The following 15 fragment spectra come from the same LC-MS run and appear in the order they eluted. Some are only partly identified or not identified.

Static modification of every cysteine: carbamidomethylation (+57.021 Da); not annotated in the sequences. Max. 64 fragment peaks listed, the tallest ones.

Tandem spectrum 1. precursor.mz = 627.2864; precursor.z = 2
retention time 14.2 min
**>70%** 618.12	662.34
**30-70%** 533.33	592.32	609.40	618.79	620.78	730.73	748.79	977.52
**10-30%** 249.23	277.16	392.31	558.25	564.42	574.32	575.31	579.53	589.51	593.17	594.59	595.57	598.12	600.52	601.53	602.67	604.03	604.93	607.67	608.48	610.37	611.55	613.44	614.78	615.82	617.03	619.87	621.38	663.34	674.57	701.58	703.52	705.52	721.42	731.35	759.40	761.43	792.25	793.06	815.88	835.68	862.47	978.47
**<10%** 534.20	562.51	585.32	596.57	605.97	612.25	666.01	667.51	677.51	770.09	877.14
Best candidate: YIDTVEGDEGR (almost certain)
Formula: C52H80N14O22
Cleavages seen: 5 of 10
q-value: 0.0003
Order not shown by the fragments: Y1-I2, G7-R11
Annotated peaks:
m/z 249.23: a(2)
m/z 277.16: b(2)
m/z 392.31: b(3)
m/z 533.33: y(5)
m/z 534.20: y(5) 13C
m/z 574.32: b(5)-H2O
m/z 592.32: b(5)
m/z 593.17: b(5) 13C
m/z 618.12: precursor-H2O²⁺
m/z 662.34: y(6)
m/z 663.34: y(6) 13C
m/z 721.42: b(6)
m/z 761.43: y(7)
m/z 862.47: y(8)
m/z 977.52: y(9)
m/z 978.47: y(9) 13C

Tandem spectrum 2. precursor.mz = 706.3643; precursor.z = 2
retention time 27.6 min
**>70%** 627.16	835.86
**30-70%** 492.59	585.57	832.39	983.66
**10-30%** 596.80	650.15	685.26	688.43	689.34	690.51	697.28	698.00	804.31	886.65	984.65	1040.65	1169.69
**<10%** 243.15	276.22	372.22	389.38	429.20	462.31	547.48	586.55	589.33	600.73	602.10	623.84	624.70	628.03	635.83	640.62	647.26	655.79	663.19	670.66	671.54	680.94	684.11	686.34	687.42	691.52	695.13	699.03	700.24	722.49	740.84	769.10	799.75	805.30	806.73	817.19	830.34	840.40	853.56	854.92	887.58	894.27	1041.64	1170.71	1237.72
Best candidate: unknown

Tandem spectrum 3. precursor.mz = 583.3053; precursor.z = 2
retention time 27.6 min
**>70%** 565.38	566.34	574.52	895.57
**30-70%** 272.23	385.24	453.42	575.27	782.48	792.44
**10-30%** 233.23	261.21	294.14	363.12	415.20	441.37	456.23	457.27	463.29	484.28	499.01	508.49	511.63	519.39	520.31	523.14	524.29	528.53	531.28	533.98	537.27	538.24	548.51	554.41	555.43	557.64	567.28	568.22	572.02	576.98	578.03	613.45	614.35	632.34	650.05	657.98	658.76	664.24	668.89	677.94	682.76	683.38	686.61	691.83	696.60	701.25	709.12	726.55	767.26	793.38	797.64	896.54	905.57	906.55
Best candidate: FLICTDVAAR (about even)
Annotated peaks:
m/z 233.23: a(2)
m/z 261.21: b(2)
m/z 453.42: y(8)²⁺
m/z 531.28: y(5)
m/z 574.52: precursor-H2O²⁺
m/z 575.27: precursor-NH3²⁺
m/z 632.34: y(6)
m/z 792.44: y(7)
m/z 793.38: y(7) 13C
m/z 905.57: y(8)
m/z 906.55: y(8) 13C

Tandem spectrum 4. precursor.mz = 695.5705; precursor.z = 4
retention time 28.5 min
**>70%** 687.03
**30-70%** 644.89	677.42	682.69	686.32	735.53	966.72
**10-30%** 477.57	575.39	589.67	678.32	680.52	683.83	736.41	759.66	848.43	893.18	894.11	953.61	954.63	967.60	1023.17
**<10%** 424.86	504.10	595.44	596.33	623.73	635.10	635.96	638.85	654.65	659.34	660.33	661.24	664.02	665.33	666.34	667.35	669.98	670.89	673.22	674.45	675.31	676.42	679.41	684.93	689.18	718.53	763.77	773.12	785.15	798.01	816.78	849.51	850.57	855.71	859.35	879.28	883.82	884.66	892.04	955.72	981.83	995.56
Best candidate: LDDRTHCLPLCSSTQFLCANNEK (more likely than not)
Annotated peaks:
m/z 575.39: y(5)
m/z 644.89: b(16)³⁺
m/z 682.69: b(17)³⁺ or b(11)-H2O²⁺
m/z 735.53: y(6)
m/z 736.41: y(6) 13C
m/z 759.66: b(19)³⁺
m/z 848.43: y(7)
m/z 849.51: y(7) 13C
m/z 893.18: b(15)²⁺
m/z 966.72: b(16)²⁺
m/z 995.56: y(8)
m/z 1023.17: b(17)²⁺

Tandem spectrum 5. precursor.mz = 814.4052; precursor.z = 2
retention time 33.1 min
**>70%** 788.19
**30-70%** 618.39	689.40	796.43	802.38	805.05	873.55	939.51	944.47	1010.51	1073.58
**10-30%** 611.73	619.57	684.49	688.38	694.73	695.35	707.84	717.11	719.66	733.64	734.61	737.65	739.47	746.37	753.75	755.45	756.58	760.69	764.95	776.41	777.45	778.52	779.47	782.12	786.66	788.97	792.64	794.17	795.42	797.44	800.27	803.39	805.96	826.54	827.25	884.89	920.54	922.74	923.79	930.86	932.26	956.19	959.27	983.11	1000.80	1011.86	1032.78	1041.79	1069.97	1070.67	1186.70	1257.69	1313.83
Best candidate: GQNAALEAAIADAEQR (almost certain)
Formula: C66H110N22O26
Cleavages seen: 8 of 15
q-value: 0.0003
Order not shown by the fragments: G1-A4, D12-R16
Annotated peaks:
m/z 618.39: y(5)
m/z 684.49: b(7)
m/z 689.40: y(6)
m/z 755.45: b(8)
m/z 756.58: b(8) 13C
m/z 802.38: y(7)
m/z 803.39: y(7) 13C
m/z 805.05: precursor-H2O²⁺
m/z 826.54: b(9)
m/z 873.55: y(8)
m/z 939.51: b(10)
m/z 944.47: y(9)
m/z 1010.51: b(11)
m/z 1073.58: y(10)
m/z 1186.70: y(11)
m/z 1257.69: y(12)

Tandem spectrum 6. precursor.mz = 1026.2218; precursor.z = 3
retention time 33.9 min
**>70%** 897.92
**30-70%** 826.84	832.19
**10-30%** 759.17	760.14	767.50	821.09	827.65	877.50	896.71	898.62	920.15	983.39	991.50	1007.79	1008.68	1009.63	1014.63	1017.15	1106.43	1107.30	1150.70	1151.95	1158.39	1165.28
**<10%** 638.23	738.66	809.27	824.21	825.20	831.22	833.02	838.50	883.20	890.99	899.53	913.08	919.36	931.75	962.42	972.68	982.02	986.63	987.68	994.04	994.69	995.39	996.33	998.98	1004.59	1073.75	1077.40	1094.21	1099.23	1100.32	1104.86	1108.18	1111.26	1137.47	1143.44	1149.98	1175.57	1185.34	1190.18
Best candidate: no confident match

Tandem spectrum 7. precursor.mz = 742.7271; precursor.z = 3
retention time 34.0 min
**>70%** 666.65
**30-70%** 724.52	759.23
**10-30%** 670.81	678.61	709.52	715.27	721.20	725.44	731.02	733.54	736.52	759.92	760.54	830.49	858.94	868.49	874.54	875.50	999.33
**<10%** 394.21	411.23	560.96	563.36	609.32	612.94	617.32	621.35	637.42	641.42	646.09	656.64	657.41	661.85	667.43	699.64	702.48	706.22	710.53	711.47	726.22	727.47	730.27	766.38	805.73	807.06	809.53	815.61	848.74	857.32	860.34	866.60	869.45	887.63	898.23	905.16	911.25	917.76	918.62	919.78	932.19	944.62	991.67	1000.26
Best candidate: unidentified

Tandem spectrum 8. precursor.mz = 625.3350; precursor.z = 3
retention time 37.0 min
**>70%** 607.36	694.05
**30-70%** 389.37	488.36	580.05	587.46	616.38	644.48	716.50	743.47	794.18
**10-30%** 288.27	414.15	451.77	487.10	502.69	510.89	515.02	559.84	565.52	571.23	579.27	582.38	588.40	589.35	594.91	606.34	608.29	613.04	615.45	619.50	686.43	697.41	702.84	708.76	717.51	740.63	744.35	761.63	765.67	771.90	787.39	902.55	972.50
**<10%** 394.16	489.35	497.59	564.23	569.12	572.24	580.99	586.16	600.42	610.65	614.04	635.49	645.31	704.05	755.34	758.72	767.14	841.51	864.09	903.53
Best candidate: RPDFAVTGQWEVVTLR (almost certain)
Formula: C85H132N24O24
Cleavages seen: 8 of 15
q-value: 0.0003
Order not shown by the fragments: R1-V6, G8-Q9, L15-R16
Annotated peaks:
m/z 288.27: y(2)
m/z 389.37: y(3)
m/z 487.10: b(9)²⁺
m/z 488.36: y(4)
m/z 489.35: y(4) 13C
m/z 580.05: b(10)²⁺
m/z 587.46: y(5)
m/z 588.40: y(5) 13C
m/z 594.91: y(10)²⁺
m/z 619.50: precursor-H2O³⁺
m/z 635.49: b(11)-H2O²⁺ or y(11)-H2O²⁺
m/z 644.48: b(11)²⁺ or y(11)²⁺
m/z 686.43: b(6)
m/z 694.05: b(12)²⁺
m/z 716.50: y(6)
m/z 717.51: y(6) 13C
m/z 743.47: b(13)²⁺
m/z 787.39: b(7)
m/z 794.18: b(14)²⁺
m/z 902.55: y(7)
m/z 903.53: y(7) 13C
m/z 972.50: b(9)

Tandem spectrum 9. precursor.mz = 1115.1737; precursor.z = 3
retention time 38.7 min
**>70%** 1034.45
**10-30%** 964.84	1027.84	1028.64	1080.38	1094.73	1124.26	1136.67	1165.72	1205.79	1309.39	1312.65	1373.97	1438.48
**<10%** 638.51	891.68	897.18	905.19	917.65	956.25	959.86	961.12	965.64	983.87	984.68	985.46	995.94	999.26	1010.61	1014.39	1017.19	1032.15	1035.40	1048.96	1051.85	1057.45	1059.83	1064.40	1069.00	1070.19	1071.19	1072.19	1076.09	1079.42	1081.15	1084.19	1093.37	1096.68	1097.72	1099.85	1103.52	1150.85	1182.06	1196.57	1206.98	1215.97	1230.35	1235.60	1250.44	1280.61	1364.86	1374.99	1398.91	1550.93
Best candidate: ENPQEEGTEYLGYSAELSSEGILGDRNEEK (highly likely)
Formula: C140H215N37O58
Cleavages seen: 10 of 29
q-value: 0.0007
Order not shown by the fragments: E1-N2, P3-Q4, G12-Y13, S14-K30
Annotated peaks:
m/z 917.65: y(17)²⁺
m/z 1014.39: b(9)
m/z 1027.84: y(19)²⁺
m/z 1084.19: y(20)²⁺
m/z 1165.72: y(21)²⁺
m/z 1230.35: y(22)²⁺
m/z 1280.61: y(23)²⁺
m/z 1309.39: y(24)²⁺
m/z 1373.97: y(25)²⁺
m/z 1438.48: y(26)²⁺
m/z 1550.93: y(28)²⁺

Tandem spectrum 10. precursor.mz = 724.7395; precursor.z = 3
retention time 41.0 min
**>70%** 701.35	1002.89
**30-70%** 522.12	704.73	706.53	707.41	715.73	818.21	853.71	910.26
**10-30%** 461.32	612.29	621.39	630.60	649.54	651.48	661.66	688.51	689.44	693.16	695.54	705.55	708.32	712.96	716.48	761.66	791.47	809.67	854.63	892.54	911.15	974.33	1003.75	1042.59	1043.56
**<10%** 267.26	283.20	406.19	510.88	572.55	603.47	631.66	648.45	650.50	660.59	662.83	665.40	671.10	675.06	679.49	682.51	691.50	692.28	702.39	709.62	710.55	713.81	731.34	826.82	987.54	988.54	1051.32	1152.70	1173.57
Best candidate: APGQLALLSVSDKTGLVEFAR (almost certain)
Formula: C97H162N26O30
Cleavages seen: 15 of 20
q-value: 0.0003
Order not shown by the fragments: S11-D12, G15-L16, E18-R21
Annotated peaks:
m/z 522.12: y(4)
m/z 612.29: y(11)²⁺
m/z 621.39: y(5)
m/z 651.48: b(7)
m/z 661.66: y(12)²⁺
m/z 682.51: b(14)-H2O²⁺
m/z 691.50: b(14)²⁺
m/z 701.35: y(20)³⁺
m/z 704.73: y(13)²⁺
m/z 761.66: y(14)²⁺
m/z 791.47: y(7)
m/z 818.21: y(15)²⁺
m/z 853.71: y(16)²⁺
m/z 892.54: y(8)
m/z 910.26: y(17)²⁺
m/z 974.33: y(18)²⁺
m/z 1002.89: y(19)²⁺
m/z 1051.32: y(20)²⁺
m/z 1152.70: b(12)

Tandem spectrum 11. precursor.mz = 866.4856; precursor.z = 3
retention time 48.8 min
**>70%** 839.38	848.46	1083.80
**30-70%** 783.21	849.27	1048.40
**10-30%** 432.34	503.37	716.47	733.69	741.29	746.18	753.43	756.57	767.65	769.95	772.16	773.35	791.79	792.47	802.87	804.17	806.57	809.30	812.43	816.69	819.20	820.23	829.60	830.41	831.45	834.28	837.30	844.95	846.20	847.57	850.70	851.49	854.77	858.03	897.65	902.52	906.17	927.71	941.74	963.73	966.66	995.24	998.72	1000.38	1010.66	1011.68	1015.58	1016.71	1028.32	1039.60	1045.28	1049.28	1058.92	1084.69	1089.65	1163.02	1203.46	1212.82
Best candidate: GLLGPLELHPAGAVASVLDANVAGTVR (highly likely)
Formula: C115H193N33O35
Cleavages seen: 8 of 26
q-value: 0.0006
Order not shown by the fragments: G1-V17, G24-T25, V26-R27
Annotated peaks:
m/z 432.34: y(4)
m/z 503.37: y(5)
m/z 716.47: y(7)
m/z 783.21: b(17)-H2O²⁺
m/z 848.46: b(18)²⁺
m/z 902.52: y(9)
m/z 906.17: b(19)²⁺
m/z 941.74: b(20)²⁺
m/z 998.72: b(21)²⁺
m/z 1015.58: y(10)
m/z 1048.40: b(22)²⁺
m/z 1083.80: b(23)²⁺
m/z 1163.02: b(25)²⁺

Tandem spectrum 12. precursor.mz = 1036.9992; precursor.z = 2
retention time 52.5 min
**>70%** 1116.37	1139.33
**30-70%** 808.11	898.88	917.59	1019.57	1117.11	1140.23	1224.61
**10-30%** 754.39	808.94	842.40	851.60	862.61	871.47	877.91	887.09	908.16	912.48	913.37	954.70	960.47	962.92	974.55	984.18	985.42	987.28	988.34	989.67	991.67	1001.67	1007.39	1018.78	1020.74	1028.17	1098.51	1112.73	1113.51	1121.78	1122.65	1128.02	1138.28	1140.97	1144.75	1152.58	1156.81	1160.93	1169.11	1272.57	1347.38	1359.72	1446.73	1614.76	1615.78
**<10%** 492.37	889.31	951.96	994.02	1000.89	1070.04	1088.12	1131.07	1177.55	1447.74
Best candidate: EELSPASSGNAIYDFFIGR (almost certain)
Formula: C93H137N23O31
Cleavages seen: 9 of 18
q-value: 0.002
Order not shown by the fragments: P5-A6, G9-I12, D14-F15, F16-R19
Annotated peaks:
m/z 492.37: y(4)
m/z 754.39: y(6)
m/z 808.11: y(15)²⁺
m/z 851.60: y(16)²⁺
m/z 908.16: y(17)²⁺
m/z 917.59: y(7)
m/z 1028.17: precursor-H2O²⁺
m/z 1272.57: y(11)
m/z 1359.72: y(12)
m/z 1446.73: y(13)
m/z 1447.74: y(13) 13C
m/z 1614.76: y(15)

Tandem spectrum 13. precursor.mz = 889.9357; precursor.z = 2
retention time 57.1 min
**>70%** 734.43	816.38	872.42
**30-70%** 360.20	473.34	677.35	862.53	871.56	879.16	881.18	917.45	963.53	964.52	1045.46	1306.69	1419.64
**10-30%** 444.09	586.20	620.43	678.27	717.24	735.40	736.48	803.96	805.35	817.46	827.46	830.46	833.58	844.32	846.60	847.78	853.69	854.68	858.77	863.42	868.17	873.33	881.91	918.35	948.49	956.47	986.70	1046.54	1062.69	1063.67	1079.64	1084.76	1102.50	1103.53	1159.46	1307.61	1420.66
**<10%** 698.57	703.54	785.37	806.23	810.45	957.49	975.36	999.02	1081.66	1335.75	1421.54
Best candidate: [+42.0106]-AGWSCLVTGAGGFLGQR (almost certain)
Formula: C78H119N23O23S
Cleavages seen: 11 of 16
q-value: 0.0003
Order not shown by the fragments: G2-S4, C5-L6, G15-R17
Annotated peaks:
m/z 360.20: y(3)
m/z 444.09: b(4)
m/z 473.34: y(4)
m/z 586.20: b(5)-H2O
m/z 620.43: y(5)
m/z 677.35: y(6)
m/z 678.27: y(6) 13C
m/z 717.24: b(6)
m/z 734.43: y(7)
m/z 735.40: y(7) 13C
m/z 805.35: y(8)
m/z 806.23: y(8) 13C
m/z 816.38: b(7)
m/z 817.46: b(7) 13C
m/z 833.58: y(16)²⁺
m/z 862.53: y(9)
m/z 863.42: y(9) 13C
m/z 881.18: precursor-H2O²⁺
m/z 917.45: b(8)
m/z 918.35: b(8) 13C
m/z 956.47: b(9)-H2O
m/z 957.49: b(9)-H2O 13C
m/z 963.53: y(10)
m/z 964.52: y(10) 13C
m/z 1045.46: b(10)
m/z 1046.54: b(10) 13C
m/z 1062.69: y(11)
m/z 1063.67: y(11) 13C
m/z 1102.50: b(11)
m/z 1103.53: b(11) 13C
m/z 1159.46: b(12)
m/z 1306.69: b(13)
m/z 1307.61: b(13) 13C
m/z 1335.75: y(13)
m/z 1419.64: b(14)
m/z 1420.66: b(14) 13C

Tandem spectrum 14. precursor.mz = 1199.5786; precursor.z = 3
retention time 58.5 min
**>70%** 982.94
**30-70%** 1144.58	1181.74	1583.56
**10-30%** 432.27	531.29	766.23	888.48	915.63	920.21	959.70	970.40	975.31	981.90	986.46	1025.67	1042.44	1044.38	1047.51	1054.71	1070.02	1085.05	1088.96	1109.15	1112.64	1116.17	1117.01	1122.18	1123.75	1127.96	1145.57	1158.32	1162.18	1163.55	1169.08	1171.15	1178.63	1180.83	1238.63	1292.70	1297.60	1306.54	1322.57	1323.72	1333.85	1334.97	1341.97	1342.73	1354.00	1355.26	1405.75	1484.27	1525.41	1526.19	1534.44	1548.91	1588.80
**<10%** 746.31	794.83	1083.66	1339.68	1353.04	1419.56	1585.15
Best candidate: ASGATILSTLANLEGEETFEASM[+15.9949]LGQAEEVVQER (highly likely)
Formula: C151H246N40O59S
Cleavages seen: 13 of 33
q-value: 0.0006
Order not shown by the fragments: A1-I6, L7-L10, N12-E14, G15-E17, F19-L24, G25-Q26, Q32-R34
Annotated peaks:
m/z 432.27: y(3)
m/z 531.29: y(4)
m/z 888.48: y(7)
m/z 915.63: b(10)
m/z 920.21: y(16)²⁺
m/z 959.70: y(8)
m/z 970.40: y(17)²⁺
m/z 986.46: b(11)
m/z 1083.66: b(12)-NH3
m/z 1127.96: y(20)²⁺
m/z 1144.58: y(10)
m/z 1145.57: y(10) 13C
m/z 1306.54: y(23)²⁺
m/z 1341.97: y(24)²⁺
m/z 1355.26: b(27)²⁺
m/z 1419.56: b(28)²⁺
m/z 1484.27: b(29)²⁺
m/z 1548.91: y(28)²⁺
m/z 1583.56: b(31)²⁺

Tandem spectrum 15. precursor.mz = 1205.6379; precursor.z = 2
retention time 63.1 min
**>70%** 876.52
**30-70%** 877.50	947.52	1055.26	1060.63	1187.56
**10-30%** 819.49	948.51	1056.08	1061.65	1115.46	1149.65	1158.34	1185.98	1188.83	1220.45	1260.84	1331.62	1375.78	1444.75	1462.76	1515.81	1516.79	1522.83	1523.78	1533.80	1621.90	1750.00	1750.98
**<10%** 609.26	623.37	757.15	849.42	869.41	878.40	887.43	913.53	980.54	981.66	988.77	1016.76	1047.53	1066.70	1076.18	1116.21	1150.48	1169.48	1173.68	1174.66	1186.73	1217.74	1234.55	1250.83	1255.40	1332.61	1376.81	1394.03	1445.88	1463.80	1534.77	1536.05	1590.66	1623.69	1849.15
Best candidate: not identified

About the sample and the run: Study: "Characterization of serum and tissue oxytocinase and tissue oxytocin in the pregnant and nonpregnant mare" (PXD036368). Sample species: Equus caballus. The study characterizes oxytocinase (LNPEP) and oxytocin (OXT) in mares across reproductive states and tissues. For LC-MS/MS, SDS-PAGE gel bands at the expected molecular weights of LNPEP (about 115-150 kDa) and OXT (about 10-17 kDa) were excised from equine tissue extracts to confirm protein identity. Proteins were digested with trypsin. What were the spectra measured on? Orbitrap Fusion. Expect fragment mass errors of up to 0.5 m/z.